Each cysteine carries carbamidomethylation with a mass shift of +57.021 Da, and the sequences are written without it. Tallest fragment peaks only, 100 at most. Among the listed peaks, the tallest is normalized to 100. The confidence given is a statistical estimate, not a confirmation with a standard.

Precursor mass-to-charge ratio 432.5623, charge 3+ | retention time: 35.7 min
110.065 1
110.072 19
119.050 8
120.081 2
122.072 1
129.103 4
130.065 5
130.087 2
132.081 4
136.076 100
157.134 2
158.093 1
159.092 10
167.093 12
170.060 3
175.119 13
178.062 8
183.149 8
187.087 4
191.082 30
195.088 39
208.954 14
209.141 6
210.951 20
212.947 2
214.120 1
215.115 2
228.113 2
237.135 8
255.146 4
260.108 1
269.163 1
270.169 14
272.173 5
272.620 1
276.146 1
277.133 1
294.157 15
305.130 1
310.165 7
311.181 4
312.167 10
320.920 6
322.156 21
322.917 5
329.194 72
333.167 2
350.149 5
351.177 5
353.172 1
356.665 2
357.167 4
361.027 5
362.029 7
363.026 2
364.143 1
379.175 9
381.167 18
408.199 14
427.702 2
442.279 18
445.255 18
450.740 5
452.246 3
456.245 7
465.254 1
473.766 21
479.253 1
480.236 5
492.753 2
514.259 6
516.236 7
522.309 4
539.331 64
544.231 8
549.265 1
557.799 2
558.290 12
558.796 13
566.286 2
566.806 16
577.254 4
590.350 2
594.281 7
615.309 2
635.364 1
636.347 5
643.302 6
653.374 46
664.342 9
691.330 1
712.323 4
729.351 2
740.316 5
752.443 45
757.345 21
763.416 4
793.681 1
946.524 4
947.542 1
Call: YWGHVNPIGPR
Reliability: 0.99
Elemental formula: C61H86N18O14
Calculated monoisotopic mass: 1294.6571 Da
Share of listed intensity explained: 76%
Bond coverage: 10 of 10
Organism: Homo sapiens
Neutral mass: 1294.665 Da
Fragment annotation:
| m/z | ion |
|---|---|
| 136.076 | imm(Y) |
| 329.194 | y3+ |
| 539.331 | y5+ |
| 653.374 | y6+ |
| 752.443 | y7+ |
| 195.088 | GH internal |
| 322.156 | b5++ |
| 473.766 | y9++ |
| 757.345 | b6+ |
| 110.072 | imm(H) |
| 442.279 | y4+ |
| 445.255 | y8++ |
| 381.167 | WGH internal |
| 566.806 | y10++ |
| 294.157 | GHV internal |
| 270.169 | y5++ |
| 408.199 | GHVN internal |
| 558.796 | y10-NH3++ iso1 |
| 175.119 | y1+ |
| 558.290 | y10-NH3++ |
| 167.093 | GH-CO internal |
| 159.092 | imm(W) |
| 312.167 | y3-NH3+ |
| 379.175 | b6++ |
| 544.231 | b4+ |
| 237.135 | HV internal |
| 516.236 | a4+ |
| 209.141 | HV-CO internal |
| 643.302 | b5+ |
| 480.236 | WGHV internal |
| 272.173 | y2+ |
| 350.149 | b2+ |
| 351.177 | HVN internal |
| 636.347 | y6-NH3+ |
| 740.316 | b6-NH3+ |
| 255.146 | y2-NH3+ |
| 946.524 | y9+ |
| 522.309 | y5-NH3+ |
| 311.181 | y3-H2O+ |
| 615.309 | a5+ |
| 729.351 | a6+ |
| 427.702 | b7++ |
| 465.254 | y9-NH3++ |
| 272.620 | b4++ |
| 158.093 | y1-NH3+ |
| 214.120 | VN internal |

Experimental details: The sample originates from Homo sapiens. How were the ions fragmented? By HCD.